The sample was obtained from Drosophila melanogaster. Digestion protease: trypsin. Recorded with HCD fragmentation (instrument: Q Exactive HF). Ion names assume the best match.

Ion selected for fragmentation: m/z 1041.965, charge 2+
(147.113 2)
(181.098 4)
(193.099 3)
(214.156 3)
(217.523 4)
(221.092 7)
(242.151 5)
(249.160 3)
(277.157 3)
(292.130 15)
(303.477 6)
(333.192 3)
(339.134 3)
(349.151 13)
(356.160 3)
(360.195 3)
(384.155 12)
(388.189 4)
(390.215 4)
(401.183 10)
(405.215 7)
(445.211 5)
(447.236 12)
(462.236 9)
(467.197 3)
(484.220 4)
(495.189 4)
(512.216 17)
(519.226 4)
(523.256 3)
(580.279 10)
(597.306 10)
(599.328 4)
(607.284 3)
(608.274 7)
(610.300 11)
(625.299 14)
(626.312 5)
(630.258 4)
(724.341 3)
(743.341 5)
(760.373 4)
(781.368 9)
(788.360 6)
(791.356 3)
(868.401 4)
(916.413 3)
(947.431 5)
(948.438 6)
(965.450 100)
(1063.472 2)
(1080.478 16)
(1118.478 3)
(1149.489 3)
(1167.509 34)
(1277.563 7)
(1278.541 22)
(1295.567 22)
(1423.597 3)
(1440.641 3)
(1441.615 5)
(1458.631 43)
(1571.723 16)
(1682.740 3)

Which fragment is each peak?
y1 +K at 147.113 | y2 +W at 333.192 | y3 +G at 390.215 | y4 +G at 447.236 | y5 +Y at 610.300 | y6 +N at 724.341 | y7 +G at 781.368 | y8 +S at 868.401 | y9 +P at 965.450 | y10 +D at 1080.478 | y11 +S at 1167.509 | y12 +Q at 1295.567 | y13 +Y at 1458.631 | y14 +L at 1571.723 | b2 +YG at 221.092 | b3 +Y at 384.155 | b4 +Q at 512.216 | b5 +L at 625.299 | b6 +Y at 788.360 | b7 +Q at 916.413 | b9 +SD at 1118.478 | y9-H2O at 947.431 | y11-H2O at 1149.489 | y12-H2O at 1277.563 | y12-NH3 at 1278.541 | y13-NH3 at 1441.615 | y15-NH3 at 1682.740 | b4-NH3 at 495.189 | b5-H2O at 607.284 | b5-NH3 at 608.274 | a2 at 193.099 | a3 at 356.160 | a4 at 484.220 | a5 at 597.306 | a6 at 760.373 | int. QL-CO at 214.156 | int. QL at 242.151 | int. LY-CO at 249.160 | int. LY at 277.157 | int. YQ at 292.130 | int. GYQ at 349.151 | int. YQL at 405.215 | int. GYQL at 462.236 | y9-H2O+i at 948.438

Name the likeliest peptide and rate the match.
YGYQLYQSDPSGNYGGWK
Chance of being right: 0.99